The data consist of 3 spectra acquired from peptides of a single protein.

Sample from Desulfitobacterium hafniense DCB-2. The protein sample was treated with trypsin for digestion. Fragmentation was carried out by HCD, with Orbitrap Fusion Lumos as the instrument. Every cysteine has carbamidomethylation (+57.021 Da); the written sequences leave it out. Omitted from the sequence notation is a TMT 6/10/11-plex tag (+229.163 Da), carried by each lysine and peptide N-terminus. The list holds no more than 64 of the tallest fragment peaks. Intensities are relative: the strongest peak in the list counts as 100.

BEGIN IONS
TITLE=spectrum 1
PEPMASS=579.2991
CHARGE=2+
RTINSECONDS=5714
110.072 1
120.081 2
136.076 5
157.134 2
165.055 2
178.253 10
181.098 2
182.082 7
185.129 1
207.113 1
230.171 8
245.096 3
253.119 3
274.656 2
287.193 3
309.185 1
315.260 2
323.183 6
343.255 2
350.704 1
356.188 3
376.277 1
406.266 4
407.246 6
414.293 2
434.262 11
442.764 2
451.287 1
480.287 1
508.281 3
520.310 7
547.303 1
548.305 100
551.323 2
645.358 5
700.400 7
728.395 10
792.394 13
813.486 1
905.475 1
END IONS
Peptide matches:
- GFNPM(ox)LAY | confident, 99%
Marked peaks: [(548.305, "b3"), (792.394, "b5"), (434.262, "b2"), (728.395, "b5-CH4SO"), (230.171, "intact tag"), (520.310, "a3"), (182.082, "y1"), (136.076, "immonium Y"), (645.358, "b4"), (406.266, "a2"), (253.119, "y2"), (287.193, "b1"), (245.096, "internal PM(ox)"), (157.134, "internal LA-CO"), (120.081, "immonium F"), (185.129, "internal LA"), (547.303, "prec-CH4SO^2+"), (905.475, "b6")]

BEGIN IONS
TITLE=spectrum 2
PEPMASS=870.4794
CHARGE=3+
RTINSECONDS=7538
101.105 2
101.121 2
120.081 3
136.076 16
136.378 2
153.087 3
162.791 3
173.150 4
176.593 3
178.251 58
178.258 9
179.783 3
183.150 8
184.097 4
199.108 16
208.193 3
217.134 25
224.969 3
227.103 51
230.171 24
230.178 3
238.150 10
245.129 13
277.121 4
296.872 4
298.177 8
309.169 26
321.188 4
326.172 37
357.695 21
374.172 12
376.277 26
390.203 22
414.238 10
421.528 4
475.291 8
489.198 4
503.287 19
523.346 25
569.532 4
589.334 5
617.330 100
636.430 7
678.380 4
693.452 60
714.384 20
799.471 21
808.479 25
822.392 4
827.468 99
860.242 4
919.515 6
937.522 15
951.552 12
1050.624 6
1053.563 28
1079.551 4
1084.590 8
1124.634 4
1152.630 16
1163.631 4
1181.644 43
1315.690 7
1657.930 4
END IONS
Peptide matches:
- CINPLPEVYIPFEN(deam)GIFK | confident, 99%
Marked peaks: [(617.330, "b3"), (827.468, "b5"), (693.452, "y4"), (227.103, "internal PE"), (1181.644, "y8"), (326.172, "internal PEV"), (1053.563, "b7"), (376.277, "y1"), (217.134, "internal PF-CO"), (523.346, "y2"), (808.479, "y5"), (230.171, "intact tag"), (390.203, "b1"), (799.471, "a5"), (714.384, "b4"), (503.287, "b2"), (136.076, "immonium Y"), (199.108, "internal PE-CO"), (1152.630, "b8"), (937.522, "y6"), (245.129, "internal PF"), (374.172, "internal PFE"), (475.291, "a2"), (1084.590, "y7"), (636.430, "y3"), (1315.690, "b9"), (919.515, "y6-H2O"), (589.334, "a3"), (1163.631, "y8-H2O"), (489.198, "internal PFEN(deam)"), (1124.634, "a8"), (277.121, "internal FE"), (120.081, "immonium F")]

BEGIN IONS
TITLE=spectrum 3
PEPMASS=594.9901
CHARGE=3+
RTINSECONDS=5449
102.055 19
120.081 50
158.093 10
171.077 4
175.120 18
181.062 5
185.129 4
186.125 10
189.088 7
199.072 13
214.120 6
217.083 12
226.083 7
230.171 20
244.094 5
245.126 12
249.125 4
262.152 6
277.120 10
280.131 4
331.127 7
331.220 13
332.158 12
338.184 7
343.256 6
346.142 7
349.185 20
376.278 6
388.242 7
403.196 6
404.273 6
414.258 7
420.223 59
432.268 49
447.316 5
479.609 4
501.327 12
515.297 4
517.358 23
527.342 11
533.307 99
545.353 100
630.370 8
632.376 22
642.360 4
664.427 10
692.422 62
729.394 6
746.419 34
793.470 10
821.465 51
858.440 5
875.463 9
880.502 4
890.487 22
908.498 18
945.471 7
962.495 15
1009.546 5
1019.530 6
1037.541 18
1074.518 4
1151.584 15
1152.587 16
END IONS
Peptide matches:
- TTIFESENVLASSR | confident, 99%
Marked peaks: [(545.353, "b3"), (533.307, "y5"), (692.422, "b4"), (420.223, "y4"), (821.465, "b5"), (120.081, "immonium F"), (432.268, "b2"), (746.419, "y7"), (517.358, "a3"), (890.487, "b6-H2O"), (632.376, "y6"), (230.171, "intact tag"), (349.185, "y3"), (102.055, "immonium E"), (175.120, "y1"), (908.498, "b6"), (1037.541, "b7"), (1152.587, "b8 M+1"), (962.495, "y9"), (1151.584, "b8"), (199.072, "internal ES-H2O"), (331.220, "b1"), (217.083, "internal ES"), (245.126, "y2-NH3"), (332.158, "y3-NH3"), (527.342, "b3-H2O"), (664.427, "a4"), (158.093, "y1-NH3"), (277.120, "internal FE"), (186.125, "internal NV-CO"), (793.470, "a5"), (875.463, "y8"), (226.083, "internal EN-H2O"), (331.127, "internal SEN"), (189.088, "internal ES-CO"), (414.258, "b2-H2O"), (945.471, "y9-NH3"), (262.152, "y2"), (214.120, "internal NV"), (1019.530, "b7-H2O"), (404.273, "a2"), (403.196, "y4-NH3"), (729.394, "y7-NH3"), (1009.546, "a7"), (244.094, "internal EN"), (858.440, "y8-NH3"), (185.129, "internal LA"), (1074.518, "y10-NH3"), (515.297, "y5-H2O"), (880.502, "a6"), (249.125, "internal FE-CO")]

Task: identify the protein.
Molybdopterin oxidoreductase (Dhaf_3471, B8FQ28).

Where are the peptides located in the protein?
TTIFESENVLASSR (526-539), CINPLPEVYIPFENGIFK (603-620), GFNPMLAY (637-644).

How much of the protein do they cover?
In residues: 40 of 778, or 5%.